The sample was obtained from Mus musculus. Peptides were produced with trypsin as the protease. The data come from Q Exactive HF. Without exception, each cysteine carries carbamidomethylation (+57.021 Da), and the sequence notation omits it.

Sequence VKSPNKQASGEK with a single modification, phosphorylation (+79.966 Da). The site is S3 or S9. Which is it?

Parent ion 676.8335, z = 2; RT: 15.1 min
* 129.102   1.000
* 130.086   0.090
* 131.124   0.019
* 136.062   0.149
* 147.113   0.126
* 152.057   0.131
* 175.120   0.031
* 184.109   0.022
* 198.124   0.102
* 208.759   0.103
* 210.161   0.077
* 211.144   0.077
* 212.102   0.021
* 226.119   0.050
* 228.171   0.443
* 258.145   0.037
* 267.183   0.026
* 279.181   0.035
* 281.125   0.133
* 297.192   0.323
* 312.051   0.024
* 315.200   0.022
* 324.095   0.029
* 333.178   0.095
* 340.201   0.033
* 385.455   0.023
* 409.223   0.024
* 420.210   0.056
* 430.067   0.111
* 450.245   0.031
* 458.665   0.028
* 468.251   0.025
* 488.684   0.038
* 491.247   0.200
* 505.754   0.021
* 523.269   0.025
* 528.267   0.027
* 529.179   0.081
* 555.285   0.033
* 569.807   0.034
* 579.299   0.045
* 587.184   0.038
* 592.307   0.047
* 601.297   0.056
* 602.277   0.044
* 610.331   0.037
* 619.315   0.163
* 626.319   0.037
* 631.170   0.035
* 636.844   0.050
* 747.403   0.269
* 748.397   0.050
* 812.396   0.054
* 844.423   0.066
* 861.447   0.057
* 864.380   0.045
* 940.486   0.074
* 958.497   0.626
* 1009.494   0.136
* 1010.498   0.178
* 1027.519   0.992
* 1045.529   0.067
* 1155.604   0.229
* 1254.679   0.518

Modification site S3, peptide VKS[Phospho]PNKQASGEK. y5 at 491.247, y7 at 747.403 and y9 at 958.497 can be explained by S3 but not by S9.

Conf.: confident
Explained peaks:
147.113 y1 +K
333.178 y3 +GE
420.210 y4 +S
491.247 y5 +A
747.403 y7 +KQ
861.447 y8 +N
958.497 y9 +P
228.171 b2 +VK
129.102 y1-H2O
130.086 y1-NH3
258.145 y2-H2O
601.297 y6-H2O
602.277 y6-NH3
940.486 y9-H2O
1027.519 y10-H3PO4
210.161 b2-H2O
211.144 b2-NH3
297.192 b3-H3PO4
184.109 internal PN-CO
212.102 internal PN
340.201 internal PNK